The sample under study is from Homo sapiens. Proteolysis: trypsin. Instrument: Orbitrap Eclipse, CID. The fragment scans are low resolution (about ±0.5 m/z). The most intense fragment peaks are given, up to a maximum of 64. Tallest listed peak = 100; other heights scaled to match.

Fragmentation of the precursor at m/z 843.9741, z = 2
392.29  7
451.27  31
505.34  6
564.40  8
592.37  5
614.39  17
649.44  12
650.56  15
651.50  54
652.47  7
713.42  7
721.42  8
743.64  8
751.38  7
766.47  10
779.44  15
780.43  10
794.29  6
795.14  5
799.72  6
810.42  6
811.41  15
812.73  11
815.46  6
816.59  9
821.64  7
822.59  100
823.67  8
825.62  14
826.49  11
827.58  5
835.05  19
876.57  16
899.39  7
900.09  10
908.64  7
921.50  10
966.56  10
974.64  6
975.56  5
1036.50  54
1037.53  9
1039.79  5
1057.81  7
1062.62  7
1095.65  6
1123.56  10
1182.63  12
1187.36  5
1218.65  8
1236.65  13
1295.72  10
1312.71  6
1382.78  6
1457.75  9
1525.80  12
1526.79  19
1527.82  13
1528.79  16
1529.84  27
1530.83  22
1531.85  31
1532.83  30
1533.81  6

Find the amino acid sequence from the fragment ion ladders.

The neutral mass is 1685.934 Da for the 2+ precursor at m/z 843.9741.

y ladder, read from the C-terminal end, beginning with water plus a proton (19.018):
y1 451.27: +432.25 = K(+304.21)
y3 651.50: +200.23 = tentatively A + E, or L/I + S, or T + V, order unknown
y4 766.47: +114.97 = D
y6 966.56: +200.09 = tentatively A + E, or L/I + S, or T + V, order unknown
y8 1182.63: +216.07 = tentatively D + T, or E + S, order unknown
y9 1295.72: +113.09 = L/I
Last y -> MH+ (whole peptide): 391.22 = S with the terminal +304.21

b series, read from the N-terminus, beginning at a proton (1.007):
b1 392.29: +391.28 = S with the terminal +304.21
b2 505.34: +113.05 = L/I
b3 592.37: +87.03 = S
b4 721.42: +129.05 = E
b6 921.50: +200.08 = tentatively A + E, or L/I + S, or T + V, order unknown
b7 1036.50: +115.00 = D
b8 1123.56: +87.06 = S
b9 1236.65: +113.09 = L/I
Subtracting water and the last b ion from MH+: 432.28 = K(+304.21)

Result: (tmtpro)-SLSE<200.08>DSLK(tmtpro), incomplete where a mass is shown. Any L could be I.

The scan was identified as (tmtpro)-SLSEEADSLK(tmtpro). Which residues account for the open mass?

EA weighs 200.080, for the gap of 200.08.
Total: 1685.933 Da calculated, 1685.934 Da from the precursor.

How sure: very high
Peak labels: 1036.50: b7, 651.50: y3, 451.27: y1, 835.05: precursor-H2O^2, 1236.65: b9, 1182.63: y8, 766.47: y4, 1295.72: y9, 966.56: y6, 1123.56: b8, 921.50: b6, 1037.53: b7 13C, 721.42: b4, 1218.65: b9-H2O, 392.29: b1, 652.47: y3 13C, 505.34: b2, 592.37: b3